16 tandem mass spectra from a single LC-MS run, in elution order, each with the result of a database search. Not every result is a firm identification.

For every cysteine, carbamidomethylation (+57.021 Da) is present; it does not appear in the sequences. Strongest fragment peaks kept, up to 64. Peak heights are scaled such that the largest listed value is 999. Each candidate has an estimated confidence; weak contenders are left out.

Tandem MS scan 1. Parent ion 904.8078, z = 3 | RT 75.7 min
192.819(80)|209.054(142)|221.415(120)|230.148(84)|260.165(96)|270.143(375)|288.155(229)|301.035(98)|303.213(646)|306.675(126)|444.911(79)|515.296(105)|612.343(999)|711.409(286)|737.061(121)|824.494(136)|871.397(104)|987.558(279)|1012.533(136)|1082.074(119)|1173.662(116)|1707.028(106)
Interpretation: SSLFNPNSGPHSSLISVYLVPPDKR via the M+1 peak [90%]
What each peak is:
192.819(80) ?|209.054(142) ?|221.415(120) ?|230.148(84) ?|260.165(96) ?|270.143(375) b3-H2O|288.155(229) b3|301.035(98) ?|303.213(646) y2|306.675(126) y5++|444.911(79) ?|515.296(105) y4|612.343(999) y5|711.409(286) y6|737.061(121) ?|824.494(136) y7|871.397(104) ?|987.558(279) y8|1012.533(136) ?|1082.074(119) y20++|1173.662(116) y10|1707.028(106) ?

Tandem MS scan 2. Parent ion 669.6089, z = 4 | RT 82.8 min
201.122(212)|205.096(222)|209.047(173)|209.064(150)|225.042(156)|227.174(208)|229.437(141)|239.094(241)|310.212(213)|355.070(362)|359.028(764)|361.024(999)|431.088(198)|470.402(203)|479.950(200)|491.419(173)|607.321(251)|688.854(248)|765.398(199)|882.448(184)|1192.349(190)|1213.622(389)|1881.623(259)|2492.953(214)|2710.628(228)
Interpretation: FGIDISKDPVLIYPTLHYQNGGVK via the M+1 peak [60%]
What each peak is:
201.122(212) ?|205.096(222) b2|209.047(173) ?|209.064(150) ?|225.042(156) ?|227.174(208) ?|229.437(141) ?|239.094(241) ?|310.212(213) ?|355.070(362) ?|359.028(764) ?|361.024(999) ?|431.088(198) ?|470.402(203) ?|479.950(200) ?|491.419(173) ?|607.321(251) y11++|688.854(248) y12++|765.398(199) y7|882.448(184) ?|1192.349(190) ?|1213.622(389) y11|1881.623(259) ?|2492.953(214) ?|2710.628(228) ?

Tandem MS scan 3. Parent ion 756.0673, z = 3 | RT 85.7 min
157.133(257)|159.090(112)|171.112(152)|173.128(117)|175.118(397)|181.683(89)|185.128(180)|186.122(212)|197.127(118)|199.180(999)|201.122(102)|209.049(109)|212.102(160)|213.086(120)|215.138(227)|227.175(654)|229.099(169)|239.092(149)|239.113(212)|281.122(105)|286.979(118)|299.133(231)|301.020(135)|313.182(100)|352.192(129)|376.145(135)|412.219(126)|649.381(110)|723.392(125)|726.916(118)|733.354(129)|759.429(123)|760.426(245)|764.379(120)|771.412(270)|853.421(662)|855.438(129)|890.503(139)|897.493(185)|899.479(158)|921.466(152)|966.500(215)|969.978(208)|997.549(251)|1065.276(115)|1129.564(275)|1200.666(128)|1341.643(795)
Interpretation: LITPNSLGKPDYIGTMEFLR via the M+1 peak [60%]; alternatively LITPN(deam)SLGKPDYIGTMEFLR [30%]
Deamidation and a 13C precursor both add about 1 Da.
What each peak is (first sequence):
157.133(257) ?|159.090(112) ?|171.112(152) int LG|173.128(117) int SL-CO|175.118(397) y1|181.683(89) ?|185.128(180) ?|186.122(212) int GK|197.127(118) int IT-H2O|199.180(999) a2|201.122(102) int SL|209.049(109) ?|212.102(160) int PN|213.086(120) int PD|215.138(227) int IT|227.175(654) b2|229.099(169) ?|239.092(149) ?|239.113(212) ?|281.122(105) int PNS-H2O|286.979(118) ?|299.133(231) int PNS|301.020(135) ?|313.182(100) ?|352.192(129) ?|376.145(135) ?|412.219(126) int PNSL|649.381(110) ?|723.392(125) ?|726.916(118) ?|733.354(129) ?|759.429(123) ?|760.426(245) ?|764.379(120) ?|771.412(270) ?|853.421(662) y7|855.438(129) ?|890.503(139) ?|897.493(185) ?|899.479(158) ?|921.466(152) ?|966.500(215) y8|969.978(208) ?|997.549(251) ?|1065.276(115) ?|1129.564(275) y9|1200.666(128) ?|1341.643(795) y11

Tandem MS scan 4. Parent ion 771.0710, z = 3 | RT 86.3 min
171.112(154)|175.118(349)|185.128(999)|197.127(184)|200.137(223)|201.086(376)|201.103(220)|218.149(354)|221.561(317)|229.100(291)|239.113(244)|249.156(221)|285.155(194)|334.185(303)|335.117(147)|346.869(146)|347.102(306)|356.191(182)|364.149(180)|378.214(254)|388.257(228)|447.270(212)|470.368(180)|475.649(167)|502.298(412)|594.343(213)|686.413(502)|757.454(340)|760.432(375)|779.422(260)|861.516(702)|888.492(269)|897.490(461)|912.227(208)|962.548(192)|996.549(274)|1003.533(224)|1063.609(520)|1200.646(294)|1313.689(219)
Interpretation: AIIPVHLFGQCADMAAINGIAK via the M+1 peak [90%]
What each peak is:
171.112(154) ?|175.118(349) ?|185.128(999) b2|197.127(184) ?|200.137(223) y2-H2O|201.086(376) ?|201.103(220) ?|218.149(354) y2|221.561(317) ?|229.100(291) ?|239.113(244) ?|249.156(221) ?|285.155(194) int ING|334.185(303) int PVH|335.117(147) ?|346.869(146) ?|347.102(306) int CAD|356.191(182) int AING|364.149(180) ?|378.214(254) ?|388.257(228) y4|447.270(212) int IPVH|470.368(180) ?|475.649(167) ?|502.298(412) y5|594.343(213) ?|686.413(502) y7|757.454(340) y8|760.432(375) ?|779.422(260) ?|861.516(702) ?|888.492(269) y9|897.490(461) ?|912.227(208) ?|962.548(192) ?|996.549(274) ?|1003.533(224) y10|1063.609(520) ?|1200.646(294) ?|1313.689(219) ?

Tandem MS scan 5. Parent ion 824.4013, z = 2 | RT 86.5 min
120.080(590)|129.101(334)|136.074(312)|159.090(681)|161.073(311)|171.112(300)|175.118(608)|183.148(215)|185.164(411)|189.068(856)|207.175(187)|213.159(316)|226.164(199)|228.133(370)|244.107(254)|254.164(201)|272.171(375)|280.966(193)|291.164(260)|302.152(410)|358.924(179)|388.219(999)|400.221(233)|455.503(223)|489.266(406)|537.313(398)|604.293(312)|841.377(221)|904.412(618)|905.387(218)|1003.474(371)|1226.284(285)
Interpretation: GMLVGWVGGWDTPSGK via the M+1 peak [99%]
What each peak is:
120.080(590) ?|129.101(334) y1-H2O|136.074(312) ?|159.090(681) immonium W|161.073(311) a2|171.112(300) ?|175.118(608) ?|183.148(215) ?|185.164(411) int LV-CO|189.068(856) b2|207.175(187) ?|213.159(316) int LV|226.164(199) ?|228.133(370) ?|244.107(254) int GW|254.164(201) ?|272.171(375) ?|280.966(193) ?|291.164(260) y3|302.152(410) b3|358.924(179) ?|388.219(999) y4|400.221(233) ?|455.503(223) ?|489.266(406) y5|537.313(398) ?|604.293(312) y6|841.377(221) ?|904.412(618) y9|905.387(218) ?|1003.474(371) y10|1226.284(285) ?

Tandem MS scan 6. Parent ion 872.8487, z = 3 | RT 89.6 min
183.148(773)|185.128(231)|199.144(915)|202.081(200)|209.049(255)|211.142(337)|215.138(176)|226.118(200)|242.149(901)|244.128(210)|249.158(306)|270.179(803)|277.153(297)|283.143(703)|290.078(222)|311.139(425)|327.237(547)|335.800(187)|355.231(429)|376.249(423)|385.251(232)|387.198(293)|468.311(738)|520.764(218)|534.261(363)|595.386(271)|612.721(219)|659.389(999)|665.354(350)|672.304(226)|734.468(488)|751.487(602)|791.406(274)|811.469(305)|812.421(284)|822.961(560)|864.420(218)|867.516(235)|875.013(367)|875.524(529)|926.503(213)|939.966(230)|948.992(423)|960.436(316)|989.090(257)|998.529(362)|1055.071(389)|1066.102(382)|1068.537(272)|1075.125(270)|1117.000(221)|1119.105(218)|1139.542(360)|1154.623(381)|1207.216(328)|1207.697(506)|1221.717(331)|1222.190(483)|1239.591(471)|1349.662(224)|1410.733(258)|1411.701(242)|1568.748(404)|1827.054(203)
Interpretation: ALGLIGDARPTPLYLEAIPIRPLR via the M+1 peak [90%]
What each peak is:
183.148(773) ?|185.128(231) b2|199.144(915) ?|202.081(200) ?|209.049(255) ?|211.142(337) ?|215.138(176) ?|226.118(200) ?|242.149(901) b3|244.128(210) ?|249.158(306) ?|270.179(803) ?|277.153(297) ?|283.143(703) ?|290.078(222) ?|311.139(425) ?|327.237(547) a4|335.800(187) ?|355.231(429) b4|376.249(423) y6++|385.251(232) y3|387.198(293) ?|468.311(738) b5|520.764(218) ?|534.261(363) ?|595.386(271) ?|612.721(219) ?|659.389(999) ?|665.354(350) ?|672.304(226) ?|734.468(488) y6-NH3|751.487(602) y6|791.406(274) ?|811.469(305) ?|812.421(284) ?|822.961(560) ?|864.420(218) ?|867.516(235) b9|875.013(367) y15++|875.524(529) ?|926.503(213) ?|939.966(230) ?|948.992(423) ?|960.436(316) ?|989.090(257) ?|998.529(362) ?|1055.071(389) ?|1066.102(382) y19-NH3++|1068.537(272) ?|1075.125(270) ?|1117.000(221) ?|1119.105(218) ?|1139.542(360) ?|1154.623(381) ?|1207.216(328) y22-H2O++|1207.697(506) y22-NH3++|1221.717(331) ?|1222.190(483) ?|1239.591(471) ?|1349.662(224) ?|1410.733(258) ?|1411.701(242) ?|1568.748(404) ?|1827.054(203) ?

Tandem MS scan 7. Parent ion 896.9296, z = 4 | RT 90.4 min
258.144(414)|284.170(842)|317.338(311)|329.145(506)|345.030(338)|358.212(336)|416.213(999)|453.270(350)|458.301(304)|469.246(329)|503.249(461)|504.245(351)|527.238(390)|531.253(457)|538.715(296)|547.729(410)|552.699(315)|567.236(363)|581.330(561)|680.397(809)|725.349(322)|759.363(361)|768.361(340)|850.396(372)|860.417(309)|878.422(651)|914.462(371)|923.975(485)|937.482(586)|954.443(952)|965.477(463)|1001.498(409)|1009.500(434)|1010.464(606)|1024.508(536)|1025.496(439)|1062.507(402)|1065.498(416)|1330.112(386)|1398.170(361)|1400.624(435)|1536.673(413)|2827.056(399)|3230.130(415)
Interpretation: VGTAGYVETPSPFLEQGLAMHDMQSPEQWIHK via the M+1 peak [90%]
What each peak is:
258.144(414) b3|284.170(842) y2|317.338(311) ?|329.145(506) ?|345.030(338) ?|358.212(336) int PFL|416.213(999) ?|453.270(350) ?|458.301(304) ?|469.246(329) y7++|503.249(461) ?|504.245(351) y8-NH3++|527.238(390) ?|531.253(457) b6-H2O|538.715(296) ?|547.729(410) ?|552.699(315) ?|567.236(363) ?|581.330(561) ?|680.397(809) ?|725.349(322) ?|759.363(361) b8-H2O|768.361(340) y12++|850.396(372) ?|860.417(309) b9-H2O|878.422(651) b9|914.462(371) ?|923.975(485) ?|937.482(586) y7|954.443(952) y16++|965.477(463) ?|1001.498(409) ?|1009.500(434) ?|1010.464(606) ?|1024.508(536) y8|1025.496(439) ?|1062.507(402) b11|1065.498(416) ?|1330.112(386) ?|1398.170(361) ?|1400.624(435) ?|1536.673(413) ?|2827.056(399) ?|3230.130(415) ?

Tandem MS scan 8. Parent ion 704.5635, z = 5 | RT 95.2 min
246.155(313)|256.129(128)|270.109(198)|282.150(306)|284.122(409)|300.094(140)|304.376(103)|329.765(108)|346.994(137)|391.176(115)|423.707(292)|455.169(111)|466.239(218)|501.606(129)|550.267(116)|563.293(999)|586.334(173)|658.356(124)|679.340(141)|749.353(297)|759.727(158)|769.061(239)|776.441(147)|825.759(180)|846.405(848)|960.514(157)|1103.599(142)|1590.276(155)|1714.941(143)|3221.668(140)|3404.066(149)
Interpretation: GPDGPIETPHQLAQYLLQHAHVAVVPGEPFGSR via the M+1 peak [60%]
What each peak is:
246.155(313) ?|256.129(128) ?|270.109(198) b3|282.150(306) y5++|284.122(409) int PGE|300.094(140) ?|304.376(103) ?|329.765(108) ?|346.994(137) ?|391.176(115) ?|423.707(292) y8++|455.169(111) ?|466.239(218) y4|501.606(129) ?|550.267(116) ?|563.293(999) y5|586.334(173) ?|658.356(124) ?|679.340(141) ?|749.353(297) y7|759.727(158) ?|769.061(239) ?|776.441(147) ?|825.759(180) ?|846.405(848) y8|960.514(157) ?|1103.599(142) ?|1590.276(155) ?|1714.941(143) ?|3221.668(140) ?|3404.066(149) ?

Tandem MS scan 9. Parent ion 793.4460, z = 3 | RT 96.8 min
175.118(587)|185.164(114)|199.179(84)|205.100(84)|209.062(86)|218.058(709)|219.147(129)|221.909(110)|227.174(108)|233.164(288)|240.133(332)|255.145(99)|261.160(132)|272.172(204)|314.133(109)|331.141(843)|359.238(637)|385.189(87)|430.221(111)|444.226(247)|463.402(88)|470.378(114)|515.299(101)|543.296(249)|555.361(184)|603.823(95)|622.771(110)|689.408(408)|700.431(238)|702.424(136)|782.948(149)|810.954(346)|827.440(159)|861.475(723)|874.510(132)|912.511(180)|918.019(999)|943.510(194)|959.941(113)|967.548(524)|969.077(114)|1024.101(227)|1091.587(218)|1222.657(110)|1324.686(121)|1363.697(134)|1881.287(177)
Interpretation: GCLLVITGGEPLVRPDILDIAR via the M+1 peak [99%]
What each peak is:
175.118(587) y1|185.164(114) ?|199.179(84) int LL-CO|205.100(84) ?|209.062(86) ?|218.058(709) b2|219.147(129) ?|221.909(110) ?|227.174(108) int LL|233.164(288) ?|240.133(332) ?|255.145(99) ?|261.160(132) ?|272.172(204) ?|314.133(109) ?|331.141(843) b3|359.238(637) y3|385.189(87) ?|430.221(111) ?|444.226(247) b4|463.402(88) ?|470.378(114) ?|515.299(101) a5|543.296(249) b5|555.361(184) ?|603.823(95) ?|622.771(110) ?|689.408(408) y12++|700.431(238) y6|702.424(136) ?|782.948(149) ?|810.954(346) y15++|827.440(159) ?|861.475(723) y16++|874.510(132) ?|912.511(180) y8|918.019(999) y17++|943.510(194) ?|959.941(113) ?|967.548(524) y18++|969.077(114) ?|1024.101(227) y19++|1091.587(218) ?|1222.657(110) ?|1324.686(121) ?|1363.697(134) ?|1881.287(177) ?

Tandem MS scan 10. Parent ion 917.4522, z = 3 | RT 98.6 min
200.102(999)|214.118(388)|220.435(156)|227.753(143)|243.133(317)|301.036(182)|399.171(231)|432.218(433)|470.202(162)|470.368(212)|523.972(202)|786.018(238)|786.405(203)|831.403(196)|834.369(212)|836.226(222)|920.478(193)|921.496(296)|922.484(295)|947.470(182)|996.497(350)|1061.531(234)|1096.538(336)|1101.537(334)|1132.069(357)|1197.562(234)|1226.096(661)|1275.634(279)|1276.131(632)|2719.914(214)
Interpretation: AQVGMAAEPFRPFVFPAVWTDEGAR via the M+1 peak [90%]
What each peak is:
200.102(999) b2|214.118(388) ?|220.435(156) ?|227.753(143) ?|243.133(317) ?|301.036(182) ?|399.171(231) ?|432.218(433) y4|470.202(162) b5-NH3|470.368(212) ?|523.972(202) ?|786.018(238) ?|786.405(203) ?|831.403(196) ?|834.369(212) y7|836.226(222) ?|920.478(193) ?|921.496(296) ?|922.484(295) ?|947.470(182) ?|996.497(350) y17++|1061.531(234) ?|1096.538(336) y19++|1101.537(334) y10|1132.069(357) y20++|1197.562(234) ?|1226.096(661) y22++|1275.634(279) y23++|1276.131(632) y23++ M+1|2719.914(214) ?

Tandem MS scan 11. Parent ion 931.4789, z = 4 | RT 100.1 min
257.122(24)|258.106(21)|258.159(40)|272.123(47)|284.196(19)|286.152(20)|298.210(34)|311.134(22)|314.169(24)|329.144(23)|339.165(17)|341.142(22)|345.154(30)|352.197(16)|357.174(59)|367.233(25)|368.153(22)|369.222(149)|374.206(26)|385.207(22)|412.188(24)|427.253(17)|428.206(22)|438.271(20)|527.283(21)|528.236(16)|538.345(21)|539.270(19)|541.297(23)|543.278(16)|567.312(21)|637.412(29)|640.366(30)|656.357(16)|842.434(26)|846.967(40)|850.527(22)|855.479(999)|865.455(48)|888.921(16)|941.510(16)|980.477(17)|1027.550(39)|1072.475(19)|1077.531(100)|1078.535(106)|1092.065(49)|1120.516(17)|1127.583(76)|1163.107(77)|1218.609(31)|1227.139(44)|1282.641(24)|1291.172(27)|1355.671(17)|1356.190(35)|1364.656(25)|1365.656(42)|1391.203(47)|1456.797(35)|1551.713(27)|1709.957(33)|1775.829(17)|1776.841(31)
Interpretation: LLAEASAWVAEQQAAEQTDPRPYFAQNVVHLLR via the M+1 peak [99%]
What each peak is:
257.122(24) int QQ|258.106(21) int EQ|258.159(40) int WV-CO|272.123(47) int AEA|284.196(19) ?|286.152(20) int WV|298.210(34) b3|311.134(22) int AEQ-H2O|314.169(24) int LAE|329.144(23) int AEQ|339.165(17) ?|341.142(22) ?|345.154(30) int SAW|352.197(16) ?|357.174(59) ?|367.233(25) ?|368.153(22) ?|369.222(149) ?|374.206(26) ?|385.207(22) int LAEA|412.188(24) ?|427.253(17) b4|428.206(22) ?|438.271(20) ?|527.283(21) ?|528.236(16) ?|538.345(21) y4|539.270(19) ?|541.297(23) ?|543.278(16) ?|567.312(21) b6-H2O|637.412(29) y5|640.366(30) ?|656.357(16) b7|842.434(26) b8|846.967(40) y14-NH3++|850.527(22) y7|855.479(999) y14++|865.455(48) ?|888.921(16) ?|941.510(16) b9|980.477(17) ?|1027.550(39) y17++|1072.475(19) ?|1077.531(100) ?|1078.535(106) ?|1092.065(49) y18++|1120.516(17) ?|1127.583(76) y19++|1163.107(77) y20++|1218.609(31) y21-NH3++|1227.139(44) y21++|1282.641(24) y22-NH3++|1291.172(27) y22++|1355.671(17) y23++|1356.190(35) ?|1364.656(25) ?|1365.656(42) ?|1391.203(47) y24++|1456.797(35) y12|1551.713(27) ?|1709.957(33) y14|1775.829(17) ?|1776.841(31) ?

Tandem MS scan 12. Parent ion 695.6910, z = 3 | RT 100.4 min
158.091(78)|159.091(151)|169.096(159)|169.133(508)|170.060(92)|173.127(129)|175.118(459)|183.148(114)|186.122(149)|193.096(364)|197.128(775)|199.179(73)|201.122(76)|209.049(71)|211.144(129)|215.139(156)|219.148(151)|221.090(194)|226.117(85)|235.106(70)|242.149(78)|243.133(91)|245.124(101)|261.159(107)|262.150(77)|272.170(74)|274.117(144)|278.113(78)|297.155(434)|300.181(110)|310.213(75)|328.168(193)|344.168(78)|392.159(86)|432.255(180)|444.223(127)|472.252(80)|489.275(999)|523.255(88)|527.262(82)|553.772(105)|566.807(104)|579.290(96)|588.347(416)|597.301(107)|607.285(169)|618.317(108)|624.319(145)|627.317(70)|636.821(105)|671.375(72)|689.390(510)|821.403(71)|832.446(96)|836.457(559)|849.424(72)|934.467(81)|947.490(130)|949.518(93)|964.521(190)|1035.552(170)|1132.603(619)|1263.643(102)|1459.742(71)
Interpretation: GYGSFLPVMPAQFTVGGLSR via the M+1 peak [99%]
What each peak is:
158.091(78) y1-NH3|159.091(151) ?|169.096(159) int PA|169.133(508) int PV-CO|170.060(92) ?|173.127(129) int TV-CO|175.118(459) y1|183.148(114) int LP-CO|186.122(149) ?|193.096(364) a2|197.128(775) int PV|199.179(73) ?|201.122(76) int TV|209.049(71) ?|211.144(129) int LP|215.139(156) ?|219.148(151) ?|221.090(194) b2|226.117(85) ?|235.106(70) int SF|242.149(78) ?|243.133(91) ?|245.124(101) y2-NH3|261.159(107) int FL|262.150(77) y2|272.170(74) ?|274.117(144) ?|278.113(78) b3|297.155(434) int PAQ|300.181(110) ?|310.213(75) int LPV|328.168(193) int PVM|344.168(78) ?|392.159(86) ?|432.255(180) y4|444.223(127) int PAQF|472.252(80) y5-NH3|489.275(999) y5|523.255(88) ?|527.262(82) ?|553.772(105) ?|566.807(104) y11++|579.290(96) ?|588.347(416) y6|597.301(107) ?|607.285(169) b6-H2O|618.317(108) ?|624.319(145) ?|627.317(70) ?|636.821(105) ?|671.375(72) y7-H2O|689.390(510) y7|821.403(71) ?|832.446(96) ?|836.457(559) y8|849.424(72) ?|934.467(81) ?|947.490(130) y9-NH3|949.518(93) ?|964.521(190) y9|1035.552(170) y10|1132.603(619) y11|1263.643(102) y12|1459.742(71) ?

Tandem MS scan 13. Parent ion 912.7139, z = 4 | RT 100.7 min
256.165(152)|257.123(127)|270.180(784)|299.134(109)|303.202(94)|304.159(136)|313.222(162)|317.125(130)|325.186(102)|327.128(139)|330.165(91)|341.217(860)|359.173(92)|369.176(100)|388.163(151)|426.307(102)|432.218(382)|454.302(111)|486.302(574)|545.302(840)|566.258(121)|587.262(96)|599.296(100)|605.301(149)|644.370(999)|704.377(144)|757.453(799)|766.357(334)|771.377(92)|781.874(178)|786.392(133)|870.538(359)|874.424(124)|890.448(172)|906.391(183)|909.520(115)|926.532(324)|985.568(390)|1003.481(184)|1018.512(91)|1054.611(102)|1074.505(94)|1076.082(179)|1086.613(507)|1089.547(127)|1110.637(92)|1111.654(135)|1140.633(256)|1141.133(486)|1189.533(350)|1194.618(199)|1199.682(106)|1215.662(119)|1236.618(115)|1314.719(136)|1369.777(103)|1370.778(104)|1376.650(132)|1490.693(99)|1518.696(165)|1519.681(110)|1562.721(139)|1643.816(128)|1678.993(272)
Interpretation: IAANMAQAWSTIPHVHQFQEADITDLLVLQER via the M+2 peak [85%]
What each peak is:
256.165(152) b3|257.123(127) int AAN|270.180(784) ?|299.134(109) ?|303.202(94) ?|304.159(136) y2|313.222(162) ?|317.125(130) int ANM|325.186(102) ?|327.128(139) ?|330.165(91) int DIT|341.217(860) int VLQ|359.173(92) ?|369.176(100) ?|388.163(151) int AANM|426.307(102) ?|432.218(382) y3|454.302(111) int LVLQ|486.302(574) ?|545.302(840) y4|566.258(121) ?|587.262(96) ?|599.296(100) ?|605.301(149) ?|644.370(999) y5|704.377(144) ?|757.453(799) y6|766.357(334) ?|771.377(92) b8|781.874(178) ?|786.392(133) ?|870.538(359) y7|874.424(124) ?|890.448(172) ?|906.391(183) ?|909.520(115) ?|926.532(324) ?|985.568(390) y8|1003.481(184) ?|1018.512(91) ?|1054.611(102) ?|1074.505(94) ?|1076.082(179) ?|1086.613(507) y9|1089.547(127) ?|1110.637(92) ?|1111.654(135) ?|1140.633(256) ?|1141.133(486) ?|1189.533(350) ?|1194.618(199) y20++|1199.682(106) ?|1215.662(119) ?|1236.618(115) ?|1314.719(136) y11|1369.777(103) ?|1370.778(104) ?|1376.650(132) ?|1490.693(99) ?|1518.696(165) ?|1519.681(110) ?|1562.721(139) ?|1643.816(128) ?|1678.993(272) ?

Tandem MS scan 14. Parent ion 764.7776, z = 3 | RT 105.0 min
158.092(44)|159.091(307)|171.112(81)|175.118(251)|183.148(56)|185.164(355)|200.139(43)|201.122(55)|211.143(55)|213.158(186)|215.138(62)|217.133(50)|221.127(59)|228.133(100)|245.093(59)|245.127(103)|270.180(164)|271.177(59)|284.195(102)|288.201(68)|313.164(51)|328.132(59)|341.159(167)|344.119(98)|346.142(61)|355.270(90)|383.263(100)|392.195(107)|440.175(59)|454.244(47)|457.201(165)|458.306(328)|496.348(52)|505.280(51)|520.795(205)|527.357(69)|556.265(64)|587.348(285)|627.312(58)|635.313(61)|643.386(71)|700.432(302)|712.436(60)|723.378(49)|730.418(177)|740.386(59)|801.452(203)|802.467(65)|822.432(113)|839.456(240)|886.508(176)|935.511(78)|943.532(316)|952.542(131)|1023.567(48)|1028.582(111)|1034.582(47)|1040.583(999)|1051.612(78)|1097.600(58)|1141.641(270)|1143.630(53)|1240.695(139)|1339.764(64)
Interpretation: VIGILNNDIVVTPGWLEGLLR via the M+1 peak [99%]
What each peak is:
158.092(44) y1-NH3|159.091(307) immonium W|171.112(81) int IG|175.118(251) y1|183.148(56) ?|185.164(355) a2|200.139(43) int LN-CO|201.122(55) int VT|211.143(55) ?|213.158(186) b2|215.138(62) ?|217.133(50) ?|221.127(59) ?|228.133(100) int LN|245.093(59) ?|245.127(103) ?|270.180(164) b3|271.177(59) y2-NH3|284.195(102) int IGI|288.201(68) y2|313.164(51) ?|328.132(59) ?|341.159(167) int PGW|344.119(98) int NND|346.142(61) ?|355.270(90) a4|383.263(100) b4|392.195(107) ?|440.175(59) ?|454.244(47) int PGWL|457.201(165) int LNND|458.306(328) y4|496.348(52) b5|505.280(51) ?|520.795(205) y9++|527.357(69) ?|556.265(64) ?|587.348(285) y5|627.312(58) ?|635.313(61) ?|643.386(71) ?|700.432(302) y6|712.436(60) ?|723.378(49) ?|730.418(177) ?|740.386(59) ?|801.452(203) ?|802.467(65) ?|822.432(113) b8-NH3|839.456(240) b8|886.508(176) y7|935.511(78) b9-NH3|943.532(316) y8|952.542(131) b9|1023.567(48) ?|1028.582(111) ?|1034.582(47) b10-NH3|1040.583(999) y9|1051.612(78) b10|1097.600(58) ?|1141.641(270) y10|1143.630(53) ?|1240.695(139) y11|1339.764(64) y12

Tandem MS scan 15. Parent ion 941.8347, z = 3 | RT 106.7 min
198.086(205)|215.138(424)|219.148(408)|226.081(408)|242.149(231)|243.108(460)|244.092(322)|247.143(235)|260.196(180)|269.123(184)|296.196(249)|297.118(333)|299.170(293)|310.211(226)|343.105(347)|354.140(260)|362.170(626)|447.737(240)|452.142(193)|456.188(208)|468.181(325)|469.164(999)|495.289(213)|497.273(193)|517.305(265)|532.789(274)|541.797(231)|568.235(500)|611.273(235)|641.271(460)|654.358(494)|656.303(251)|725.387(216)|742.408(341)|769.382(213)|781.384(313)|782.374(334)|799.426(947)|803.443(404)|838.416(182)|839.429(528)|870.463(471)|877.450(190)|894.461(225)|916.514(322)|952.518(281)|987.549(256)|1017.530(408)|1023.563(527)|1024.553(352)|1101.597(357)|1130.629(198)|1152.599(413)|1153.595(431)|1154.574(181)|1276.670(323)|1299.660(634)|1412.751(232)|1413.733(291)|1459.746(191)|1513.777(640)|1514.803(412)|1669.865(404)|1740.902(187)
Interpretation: QNAGDVLTIVAAGVTLFEALNAHEQLK via the M+1 peak [99%]
What each peak is:
198.086(205) ?|215.138(424) int LT|219.148(408) ?|226.081(408) b2-NH3|242.149(231) int QL|243.108(460) b2|244.092(322) int AGD|247.143(235) ?|260.196(180) y2|269.123(184) ?|296.196(249) ?|297.118(333) b3-NH3|299.170(293) int ALN|310.211(226) ?|343.105(347) ?|354.140(260) b4-NH3|362.170(626) ?|447.737(240) ?|452.142(193) ?|456.188(208) ?|468.181(325) b5-H2O|469.164(999) b5-NH3|495.289(213) ?|497.273(193) ?|517.305(265) y4|532.789(274) ?|541.797(231) ?|568.235(500) b6-NH3|611.273(235) ?|641.271(460) ?|654.358(494) y5|656.303(251) ?|725.387(216) y6|742.408(341) ?|769.382(213) ?|781.384(313) b8-H2O|782.374(334) b8-NH3|799.426(947) ?|803.443(404) ?|838.416(182) ?|839.429(528) y7|870.463(471) ?|877.450(190) ?|894.461(225) b9-H2O|916.514(322) ?|952.518(281) y8|987.549(256) ?|1017.530(408) ?|1023.563(527) y9|1024.553(352) ?|1101.597(357) ?|1130.629(198) ?|1152.599(413) y10|1153.595(431) b23++|1154.574(181) ?|1276.670(323) ?|1299.660(634) y11|1412.751(232) y12|1413.733(291) ?|1459.746(191) ?|1513.777(640) y13|1514.803(412) ?|1669.865(404) y15|1740.902(187) y16

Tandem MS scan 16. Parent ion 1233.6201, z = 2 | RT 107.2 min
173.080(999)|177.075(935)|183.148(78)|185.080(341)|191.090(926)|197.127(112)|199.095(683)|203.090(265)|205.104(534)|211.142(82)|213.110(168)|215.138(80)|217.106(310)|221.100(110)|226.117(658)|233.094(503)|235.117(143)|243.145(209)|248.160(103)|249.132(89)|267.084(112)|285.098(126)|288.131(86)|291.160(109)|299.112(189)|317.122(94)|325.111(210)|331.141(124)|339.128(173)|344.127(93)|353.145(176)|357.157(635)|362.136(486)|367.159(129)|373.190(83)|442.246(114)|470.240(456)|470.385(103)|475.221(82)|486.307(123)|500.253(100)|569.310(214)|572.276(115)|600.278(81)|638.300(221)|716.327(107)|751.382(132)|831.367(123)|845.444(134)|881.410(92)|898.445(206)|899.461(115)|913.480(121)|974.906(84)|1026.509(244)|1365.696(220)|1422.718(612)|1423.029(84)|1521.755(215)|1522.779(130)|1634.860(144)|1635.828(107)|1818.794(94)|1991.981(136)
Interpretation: TMELPQMLVGPLEGAFLQMMTK via the M+1 peak [99%]
What each peak is:
173.080(999) ?|177.075(935) ?|183.148(78) ?|185.080(341) ?|191.090(926) ?|197.127(112) ?|199.095(683) ?|203.090(265) ?|205.104(534) a2|211.142(82) ?|213.110(168) ?|215.138(80) ?|217.106(310) ?|221.100(110) ?|226.117(658) ?|233.094(503) b2|235.117(143) ?|243.145(209) ?|248.160(103) y2|249.132(89) ?|267.084(112) ?|285.098(126) ?|288.131(86) ?|291.160(109) ?|299.112(189) ?|317.122(94) ?|325.111(210) ?|331.141(124) ?|339.128(173) ?|344.127(93) b3-H2O|353.145(176) ?|357.157(635) int PQM|362.136(486) b3|367.159(129) ?|373.190(83) int QML|442.246(114) ?|470.240(456) int LPQM|470.385(103) ?|475.221(82) b4|486.307(123) ?|500.253(100) ?|569.310(214) int PQMLV|572.276(115) b5|600.278(81) ?|638.300(221) y5|716.327(107) ?|751.382(132) y6|831.367(123) b7|845.444(134) ?|881.410(92) y7-NH3|898.445(206) y7|899.461(115) ?|913.480(121) ?|974.906(84) ?|1026.509(244) y9|1365.696(220) y12|1422.718(612) y13|1423.029(84) ?|1521.755(215) y14|1522.779(130) ?|1634.860(144) y15|1635.828(107) ?|1818.794(94) ?|1991.981(136) ?

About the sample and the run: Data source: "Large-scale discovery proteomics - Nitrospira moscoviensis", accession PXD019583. Taxonomy: Nitrospira moscoviensis. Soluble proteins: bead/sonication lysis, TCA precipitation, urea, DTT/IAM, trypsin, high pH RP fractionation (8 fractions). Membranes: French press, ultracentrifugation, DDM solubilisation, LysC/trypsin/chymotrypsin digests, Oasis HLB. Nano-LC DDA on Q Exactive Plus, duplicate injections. Experimental condition: run type: fraction series; strain: M-1; genome: NZ_CP011801.1; material: cells; medium: NOB mineral salts medium with nitrite; setting: membrane bioreactor, steady state; extract: soluble protein fraction, high pH reversed-phase fractionated; fraction: high pH fraction 8. Cleaved with trypsin.